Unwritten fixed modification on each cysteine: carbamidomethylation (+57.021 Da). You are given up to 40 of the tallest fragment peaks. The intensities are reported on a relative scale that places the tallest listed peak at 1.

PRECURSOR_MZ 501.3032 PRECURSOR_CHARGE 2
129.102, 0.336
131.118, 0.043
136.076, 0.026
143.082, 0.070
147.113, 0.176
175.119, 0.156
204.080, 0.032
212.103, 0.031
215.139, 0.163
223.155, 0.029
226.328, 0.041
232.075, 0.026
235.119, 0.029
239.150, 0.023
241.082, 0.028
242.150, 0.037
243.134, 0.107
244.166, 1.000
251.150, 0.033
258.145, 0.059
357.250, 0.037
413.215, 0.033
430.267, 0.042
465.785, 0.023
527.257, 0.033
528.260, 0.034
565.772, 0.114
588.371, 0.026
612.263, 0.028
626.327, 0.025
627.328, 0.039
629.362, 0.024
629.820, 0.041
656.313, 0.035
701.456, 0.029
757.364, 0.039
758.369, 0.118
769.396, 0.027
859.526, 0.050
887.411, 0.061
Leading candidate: AASALKDVVK
Confidence: 0.90
Modifications: none | Molecular formula: C44H80N12O14 | Calculated monoisotopic mass: 1000.5917 Da | Precursor error: +0.2 ppm | Explained intensity: 24% | Backbone bonds with an ion: 5 of 9 | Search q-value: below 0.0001 | Source protein: Protein disulfide-isomerase A6 (Pdia6, Q63081) | Residues: 68-77 | Precursor neutral mass: 1000.592 Da | Residues the ladder does not order: S3-A4, K6-V9
Matched peaks:
129.102, 0.336 y1-H2O
131.118, 0.043 ?
136.076, 0.026 ?
143.082, 0.070 b2
147.113, 0.176 y1
175.119, 0.156 ?
204.080, 0.032 ?
212.103, 0.031 b3-H2O
215.139, 0.163 ?
223.155, 0.029 ?
226.328, 0.041 ?
232.075, 0.026 ?
235.119, 0.029 ?
239.150, 0.023 ?
241.082, 0.028 ?
242.150, 0.037 ?
243.134, 0.107 ?
244.166, 1.000 ?
251.150, 0.033 ?
258.145, 0.059 ?
357.250, 0.037 ?
413.215, 0.033 ?
430.267, 0.042 y8^2
465.785, 0.023 y9^2
527.257, 0.033 ?
528.260, 0.034 ?
565.772, 0.114 ?
588.371, 0.026 y5
612.263, 0.028 ?
626.327, 0.025 ?
627.328, 0.039 ?
629.362, 0.024 ?
629.820, 0.041 ?
656.313, 0.035 ?
701.456, 0.029 y6
757.364, 0.039 ?
758.369, 0.118 ?
769.396, 0.027 ?
859.526, 0.050 y8
887.411, 0.061 ?

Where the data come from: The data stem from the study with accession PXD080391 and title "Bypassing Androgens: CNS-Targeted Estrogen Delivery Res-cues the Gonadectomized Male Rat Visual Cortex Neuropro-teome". Sample organism: Rattus norvegicus. Experimental condition: strain: Brown Norway; material: visual cortex; treatment: orchiectomy. Enzyme used for proteolysis: trypsin. Spectra from Orbitrap Exploris 480.